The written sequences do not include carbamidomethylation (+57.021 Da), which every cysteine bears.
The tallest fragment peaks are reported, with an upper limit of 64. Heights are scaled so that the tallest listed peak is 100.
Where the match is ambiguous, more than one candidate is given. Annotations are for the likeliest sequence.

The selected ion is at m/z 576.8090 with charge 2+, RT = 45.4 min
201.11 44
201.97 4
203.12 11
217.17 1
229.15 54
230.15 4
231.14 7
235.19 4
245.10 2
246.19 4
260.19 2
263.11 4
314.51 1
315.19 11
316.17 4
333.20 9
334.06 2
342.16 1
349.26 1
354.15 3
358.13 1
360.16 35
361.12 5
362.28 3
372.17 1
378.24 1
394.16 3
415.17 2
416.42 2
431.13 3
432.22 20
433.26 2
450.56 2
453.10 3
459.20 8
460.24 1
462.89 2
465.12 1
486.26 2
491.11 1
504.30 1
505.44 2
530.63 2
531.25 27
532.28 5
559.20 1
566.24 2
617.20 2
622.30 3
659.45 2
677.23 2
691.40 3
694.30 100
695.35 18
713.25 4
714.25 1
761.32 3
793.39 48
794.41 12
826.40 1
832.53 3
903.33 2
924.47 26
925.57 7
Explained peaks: {"694.30": "y6", "229.15": "b2", "793.39": "y7", "201.11": "a2", "360.16": "b3", "531.25": "y5", "924.47": "y8", "432.22": "y4", "695.35": "y6 isotope", "794.41": "y7 isotope", "315.19": "y3-H2O", "333.20": "y3", "459.20": "b4", "925.57": "y8 isotope", "532.28": "y5 isotope", "361.12": "b3 isotope", "246.19": "y2", "431.13": "a4", "622.30": "b5", "433.26": "y4 isotope", "462.89": "y8++", "415.17": "y4-NH3", "460.24": "b4 isotope"}
Candidate peptides: {"DLMVYVVSAR": "99%"}
Mods: none; Elemental formula: C51H85N13O15S; Calculated mass: 1151.6009 Da; Mass error: +2.2 ppm; Matched intensity: 81%; Bond coverage: 7 of 9; Precursor neutral mass: 1151.603 Da; Residues whose order the peaks leave open: D1-L2, A9-R10

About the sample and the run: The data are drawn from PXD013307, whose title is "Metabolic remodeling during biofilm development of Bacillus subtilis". The sample originates from Bacillus subtilis subsp. subtilis NCIB 3610 = ATCC 6051 = DSM 10. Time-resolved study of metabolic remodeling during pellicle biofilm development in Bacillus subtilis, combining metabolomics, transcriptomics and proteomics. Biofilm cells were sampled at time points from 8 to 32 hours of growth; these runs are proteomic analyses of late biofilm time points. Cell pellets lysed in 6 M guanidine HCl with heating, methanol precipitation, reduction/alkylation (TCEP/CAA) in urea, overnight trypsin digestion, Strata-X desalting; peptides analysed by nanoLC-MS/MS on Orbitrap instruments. Proteolysis: trypsin. Tandem mass spectra were obtained by HCD. Low-resolution MS/MS; allow 0.5 m/z on fragment masses.